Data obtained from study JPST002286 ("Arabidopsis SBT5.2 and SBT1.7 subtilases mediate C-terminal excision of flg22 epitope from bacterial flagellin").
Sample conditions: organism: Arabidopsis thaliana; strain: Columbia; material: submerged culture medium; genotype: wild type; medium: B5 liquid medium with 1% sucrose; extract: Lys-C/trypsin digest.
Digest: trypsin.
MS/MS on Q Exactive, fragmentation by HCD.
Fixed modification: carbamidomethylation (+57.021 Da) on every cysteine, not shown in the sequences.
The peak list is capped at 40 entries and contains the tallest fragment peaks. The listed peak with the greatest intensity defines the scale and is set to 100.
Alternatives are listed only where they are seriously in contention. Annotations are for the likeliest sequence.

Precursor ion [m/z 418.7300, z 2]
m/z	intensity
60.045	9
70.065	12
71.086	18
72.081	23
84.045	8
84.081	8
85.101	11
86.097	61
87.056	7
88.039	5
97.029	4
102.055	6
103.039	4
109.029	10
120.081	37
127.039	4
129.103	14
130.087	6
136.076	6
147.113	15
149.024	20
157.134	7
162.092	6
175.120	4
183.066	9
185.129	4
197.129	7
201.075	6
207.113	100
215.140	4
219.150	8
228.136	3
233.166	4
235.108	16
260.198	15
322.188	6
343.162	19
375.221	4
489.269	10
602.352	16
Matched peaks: 147.113 [y1 +K]; 260.198 [y2 +I]; 375.221 [y3 +D]; 489.269 [y4 +N]; 602.352 [y5 +I]; 235.108 [b2 +SF]; 129.103 [y1-H2O]; 130.087 [y1-NH3]; 60.045 [a1]; 207.113 [a2]; 228.136 [int IN]; 343.162 [int IND]; 84.081 [imm(K-NH3)]; 86.097 [imm(L/I)]; 87.056 [imm(N)]; 88.039 [imm(D)]; 120.081 [imm(F)]
Proposed sequence: SFINDIK
Estimated confidence: very strong, 99%
Mods: none
Chemical formula: C38H61N9O12
Calculated monoisotopic mass: 835.4440 Da
Error: +1.8 ppm
Cleavages seen: 5 of 6
Observed mass: 835.445 Da
Order not fixed by the main ion series: S1-F2